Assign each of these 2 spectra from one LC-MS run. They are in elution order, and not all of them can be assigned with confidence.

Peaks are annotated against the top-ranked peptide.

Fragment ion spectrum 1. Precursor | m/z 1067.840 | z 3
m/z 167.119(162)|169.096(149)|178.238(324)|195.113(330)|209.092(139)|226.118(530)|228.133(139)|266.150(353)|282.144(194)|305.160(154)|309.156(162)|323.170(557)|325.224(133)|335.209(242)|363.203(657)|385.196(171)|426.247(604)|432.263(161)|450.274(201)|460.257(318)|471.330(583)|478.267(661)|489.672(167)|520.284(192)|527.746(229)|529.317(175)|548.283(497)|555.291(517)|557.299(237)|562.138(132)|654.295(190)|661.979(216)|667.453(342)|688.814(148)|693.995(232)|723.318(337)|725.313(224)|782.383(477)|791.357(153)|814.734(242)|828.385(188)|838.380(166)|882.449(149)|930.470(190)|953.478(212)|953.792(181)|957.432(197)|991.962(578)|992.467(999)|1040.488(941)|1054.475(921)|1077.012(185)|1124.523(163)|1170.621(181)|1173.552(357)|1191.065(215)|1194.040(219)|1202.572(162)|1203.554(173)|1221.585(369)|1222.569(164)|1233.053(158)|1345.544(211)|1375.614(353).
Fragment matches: b2 +AP 169.096; b3 +P 266.150; b4 +P 363.203; b5 +P 460.257; b6 +P 557.299; b24(2+) 1203.554; a4 335.209; a5 432.263
Putative peptide: APPPPPAPASSQKC(+57.02)HVVNGQGPAC(+57.02)RAPGS(+79.97)TK
Match probability: 30%
Other possibilities: APPPPPAPASSQKC(+57.02)HVVNGQGPAC(+57.02)RAPGST(+79.97)K (prob. 25%)
Too few site-determining ions to place the modification firmly.

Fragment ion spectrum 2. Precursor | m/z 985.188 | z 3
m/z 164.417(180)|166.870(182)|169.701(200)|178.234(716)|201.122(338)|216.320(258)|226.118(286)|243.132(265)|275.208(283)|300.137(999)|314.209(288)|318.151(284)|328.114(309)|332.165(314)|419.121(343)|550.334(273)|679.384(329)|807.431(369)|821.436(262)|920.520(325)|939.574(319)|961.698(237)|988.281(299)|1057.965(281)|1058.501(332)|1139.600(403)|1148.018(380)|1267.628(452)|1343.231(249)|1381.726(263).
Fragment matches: nothing assigned
Putative peptide: unidentified

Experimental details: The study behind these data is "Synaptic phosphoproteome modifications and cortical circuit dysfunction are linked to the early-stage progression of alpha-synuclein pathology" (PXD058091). The sample was taken from Mus musculus. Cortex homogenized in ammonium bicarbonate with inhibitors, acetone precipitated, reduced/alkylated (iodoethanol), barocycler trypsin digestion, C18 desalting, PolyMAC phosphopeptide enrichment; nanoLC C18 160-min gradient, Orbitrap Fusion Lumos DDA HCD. Peptides were generated by digestion with trypsin. The measurements used Orbitrap Fusion Lumos as the mass spectrometer and HCD for fragmentation.